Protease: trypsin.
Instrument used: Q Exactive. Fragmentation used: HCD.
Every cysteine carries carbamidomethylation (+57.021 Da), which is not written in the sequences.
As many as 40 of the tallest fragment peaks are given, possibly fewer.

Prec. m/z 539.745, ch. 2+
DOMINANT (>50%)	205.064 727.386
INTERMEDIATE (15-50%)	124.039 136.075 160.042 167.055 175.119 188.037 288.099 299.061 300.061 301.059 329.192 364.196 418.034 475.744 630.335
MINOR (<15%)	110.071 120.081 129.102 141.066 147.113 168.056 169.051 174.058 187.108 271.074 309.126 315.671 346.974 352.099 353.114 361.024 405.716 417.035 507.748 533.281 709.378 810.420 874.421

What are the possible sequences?
1. GM(+15.99)M(+15.99)PPGFPGR (firm, 99%)

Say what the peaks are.
175.119 y_1+, 329.192 y_3+, 533.281 y_5+, 630.335 y_6+, 315.671 y_6++, 727.386 y_7+, 364.196 y_7++, 874.421 y_8+, 205.064 b_2+, 352.099 b_3+, 810.420 y_8-CH4SO+, 141.066 b_2-CH4SO+, 288.099 b_3-CH4SO+, 120.081 imm. F